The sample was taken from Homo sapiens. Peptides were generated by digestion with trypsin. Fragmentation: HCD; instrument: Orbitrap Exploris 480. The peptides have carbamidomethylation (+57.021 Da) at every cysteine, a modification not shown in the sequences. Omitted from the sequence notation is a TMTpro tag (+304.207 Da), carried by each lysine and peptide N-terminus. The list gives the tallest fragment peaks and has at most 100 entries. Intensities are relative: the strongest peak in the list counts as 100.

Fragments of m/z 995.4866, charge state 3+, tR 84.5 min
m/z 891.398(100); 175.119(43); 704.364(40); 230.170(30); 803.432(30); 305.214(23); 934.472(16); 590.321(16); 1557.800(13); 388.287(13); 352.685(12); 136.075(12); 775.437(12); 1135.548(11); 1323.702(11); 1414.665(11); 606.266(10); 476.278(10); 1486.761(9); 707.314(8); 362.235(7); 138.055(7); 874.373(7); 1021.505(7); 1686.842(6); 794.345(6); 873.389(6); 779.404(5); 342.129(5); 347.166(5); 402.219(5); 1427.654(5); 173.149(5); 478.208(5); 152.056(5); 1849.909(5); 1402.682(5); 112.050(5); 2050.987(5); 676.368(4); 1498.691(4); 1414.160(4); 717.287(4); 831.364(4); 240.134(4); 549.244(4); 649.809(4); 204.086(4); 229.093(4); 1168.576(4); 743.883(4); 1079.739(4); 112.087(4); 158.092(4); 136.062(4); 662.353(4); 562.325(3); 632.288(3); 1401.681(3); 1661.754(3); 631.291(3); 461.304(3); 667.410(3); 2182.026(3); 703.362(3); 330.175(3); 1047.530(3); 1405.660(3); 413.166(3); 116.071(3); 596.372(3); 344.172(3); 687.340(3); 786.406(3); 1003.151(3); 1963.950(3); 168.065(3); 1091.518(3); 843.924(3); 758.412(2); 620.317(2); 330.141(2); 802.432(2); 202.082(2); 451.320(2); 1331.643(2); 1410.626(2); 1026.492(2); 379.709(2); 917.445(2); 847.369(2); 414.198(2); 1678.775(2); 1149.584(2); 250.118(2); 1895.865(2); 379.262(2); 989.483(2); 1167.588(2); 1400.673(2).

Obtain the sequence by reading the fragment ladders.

For the precursor at m/z 995.4866 in charge state 3+, the neutral mass is 2983.438 Da.

y series, reading in from the C-terminus, initial value water plus a proton (19.018):
y1 175.119: +156.101 = R
y3 347.166: +172.047 = possibly D + G (order not shown)
y4 478.208: +131.042 = M
y5 549.244: +71.036 = A
y6 606.266: +57.022 = G
y7 707.314: +101.048 = T
y8 794.345: +87.031 = S
y9 891.398: +97.053 = P
y10 1323.702: +432.304 = K(+304.21)
y11 1486.761: +163.059 = Y
y12 1557.800: +71.039 = A
y13 1686.842: +129.042 = E
y14 1849.909: +163.067 = Y
y15 1963.950: +114.041 = N
y16 2050.987: +87.037 = S
y17 2182.026: +131.039 = M
MH+ - last y ion: 802.42 = a gap of unknown composition

Start at 1.007 (a proton) and follow the b series from the N-terminus:
b1 362.235: +361.228 = G with the terminal +304.21
b2 476.278: +114.043 = N
b3 590.321: +114.043 = N
b4 704.364: +114.043 = N
b5 803.432: +99.068 = V
b6 934.472: +131.040 = M
b7 1021.505: +87.033 = S
b8 1135.548: +114.043 = N
b10 1427.654: +292.106 = possibly E + Y (order not shown)
b11 1498.691: +71.037 = A
b12 1661.754: +163.063 = Y

So far the sequence reads GNNNVMSNYEAYKPSTGAM<gap 172.047>R, with masses in place of the unread parts.

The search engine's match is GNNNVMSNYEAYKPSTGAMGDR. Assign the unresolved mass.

GD accounts for the 172.047 gap (calc. 172.048).
Calculated mass 2983.441 Da; observed 2983.438 Da.

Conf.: 99%
Peak annotations: imm R-NH3 112.09, imm Y 136.08, y1-NH3 158.09, y1 175.12, int. SN 202.08, int. NN 229.09, intact tag 305.21, y3-NH3 330.14, y3 347.17, b1 362.24, int. PSTGA 414.20, b2 476.28, y4 478.21, y5 549.24, a3 562.33, b3 590.32, int. YK 596.37, y6 606.27, y10^2+ 662.35, int. AYK 667.41, a4 676.37, b4-NH3 687.34, b4 704.36, y7 707.31, y11^2+ 743.88, a5 775.44, y12^2+ 779.40, b5-NH3 786.41, y8 794.35, b5 803.43, y13^2+ 843.92, y9-H2O 873.39, y9-NH3 874.37, y9 891.40, b6-NH3 917.45, b6 934.47, precursor-H2O^3+ 989.48, b7 1021.51, b13^2+ 1047.53, y17^2+ 1091.52, b8 1135.55, y10 1323.70, b21^2+ 1405.66, b10-NH3 1410.63, b10 1427.65, y11 1486.76, b11 1498.69, y12 1557.80, b12 1661.75, y13 1686.84, y14 1849.91, y15 1963.95, y16 2050.99, y17 2182.03